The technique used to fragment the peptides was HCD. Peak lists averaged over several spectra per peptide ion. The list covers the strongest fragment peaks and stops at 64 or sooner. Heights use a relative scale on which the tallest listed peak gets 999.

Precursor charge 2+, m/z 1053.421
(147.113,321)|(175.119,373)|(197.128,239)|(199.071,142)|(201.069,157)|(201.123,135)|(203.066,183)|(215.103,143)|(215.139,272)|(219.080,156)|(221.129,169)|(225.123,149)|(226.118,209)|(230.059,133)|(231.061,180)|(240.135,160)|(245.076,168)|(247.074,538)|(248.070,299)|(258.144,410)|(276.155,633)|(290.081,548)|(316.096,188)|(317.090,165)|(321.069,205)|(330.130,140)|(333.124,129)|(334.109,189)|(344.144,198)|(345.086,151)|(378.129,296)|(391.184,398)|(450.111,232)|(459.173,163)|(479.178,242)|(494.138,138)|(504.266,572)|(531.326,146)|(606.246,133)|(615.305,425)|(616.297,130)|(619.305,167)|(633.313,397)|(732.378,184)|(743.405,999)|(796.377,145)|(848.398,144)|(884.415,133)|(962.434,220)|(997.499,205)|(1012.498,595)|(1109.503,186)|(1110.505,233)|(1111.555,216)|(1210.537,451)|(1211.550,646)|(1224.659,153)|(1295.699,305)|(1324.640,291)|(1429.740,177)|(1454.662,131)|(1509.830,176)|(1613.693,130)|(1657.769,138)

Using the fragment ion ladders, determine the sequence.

A precursor at m/z 1053.421 with charge 2+ means a neutral mass of 2104.827 Da.

The y series is read from the C-terminus and starts from water plus a proton (19.018):
y1 147.113: +128.095 = K
y2 276.155: +129.042 = E
y3 391.184: +115.029 = D
y4 504.266: +113.082 = L/I
y5 633.313: +129.047 = E
y6 732.378: +99.065 = V
y8 962.434: +230.056 = possibly D + D
y9 1109.503: +147.069 = F
y10 1210.537: +101.034 = T
Beyond the last y ion, up to the whole peptide (MH+): 895.30 = a gap, left open

b ions read from the N-terminal end; the starting point is a proton (1.007):
b2 247.074: +246.067 = possibly D + M
b3 334.109: +87.035 = S
b? 494.138: +160.029 = possibly C + G

Across the two ladders, b 494.138 to the complement of y 1210.537: 402.17 = a gap, left open

That gives [246.067]S[160.029][402.17]TF[230.056]VELDEK; these steps do not settle the rest. L = Leu or Ile.

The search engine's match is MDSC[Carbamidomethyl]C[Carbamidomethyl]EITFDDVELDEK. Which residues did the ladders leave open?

Gap 246.067 -> MD (246.067)
Gap 160.029 -> C[Carbamidomethyl] (160.031)
Gap 402.17 -> C[Carbamidomethyl]EI (402.157)
Gap 230.056 -> DD (230.054)
Calculated mass 2104.828 Da; observed 2104.827 Da.

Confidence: very high, 99%
Interpreted peaks:
mz,ion
147.113,y1
219.080,a2
247.074,b2
258.144,y2-H2O
276.155,y2
316.096,b3-H2O
330.130,internal DDV
334.109,b3
344.144,internal DVE
378.129,internal FDD
391.184,y3
450.111,internal C[Carbamidomethyl]C[Carbamidomethyl]E
459.173,internal DDVE
479.178,internal TFDD
494.138,b4
504.266,y4
615.305,y5-H2O
633.313,y5
732.378,y6
962.434,y8
1109.503,y9
1110.505,y9 iso1
1210.537,y10
1211.550,y10 iso1